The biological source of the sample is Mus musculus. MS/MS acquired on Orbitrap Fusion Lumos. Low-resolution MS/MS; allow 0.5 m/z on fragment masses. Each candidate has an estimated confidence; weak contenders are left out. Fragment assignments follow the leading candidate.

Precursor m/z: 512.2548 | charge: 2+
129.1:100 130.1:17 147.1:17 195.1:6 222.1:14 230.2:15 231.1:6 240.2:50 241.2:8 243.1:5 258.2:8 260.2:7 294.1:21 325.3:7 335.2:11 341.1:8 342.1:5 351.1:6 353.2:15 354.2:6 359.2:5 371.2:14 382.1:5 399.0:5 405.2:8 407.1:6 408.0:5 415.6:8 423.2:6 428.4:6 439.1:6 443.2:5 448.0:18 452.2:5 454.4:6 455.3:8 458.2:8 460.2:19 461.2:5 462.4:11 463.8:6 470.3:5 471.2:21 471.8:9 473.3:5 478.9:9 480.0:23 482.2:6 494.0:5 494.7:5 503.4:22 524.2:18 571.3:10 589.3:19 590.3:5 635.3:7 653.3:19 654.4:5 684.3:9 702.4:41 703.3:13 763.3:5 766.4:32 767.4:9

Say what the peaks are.
147.1 y1+ +K
294.1 y2+ +M[+15.9949]
423.2 y3+ +E
524.2 y4+ +T
653.3 y5+ +E
766.4 y6+ +L
448.0 y7++ +K
258.2 b2+ +EK
371.2 b3+ +L
129.1 y1-H2O+
405.2 y3-H2O+
635.3 y5-H2O+
240.2 b2-H2O+
353.2 b3-H2O+
482.2 b4-H2O+
230.2 a2+
702.4 a6+
503.4 precursor-H2O++
654.4 y5+ 13C
767.4 y6+ 13C

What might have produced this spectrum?
EKLETEM[+15.9949]K
Posterior probability: 99%
Other contenders: none close

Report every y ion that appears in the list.
y1, y2, y3, y4, y5, y6 and y7.

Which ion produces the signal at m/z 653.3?
m/z 653.3 is due to y5+, that is, the last 5 residues (ETEMK), charge 1+.

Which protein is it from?
Structural maintenance of chromosomes protein 2 (Smc2, Q8CG48), residues 459 to 466.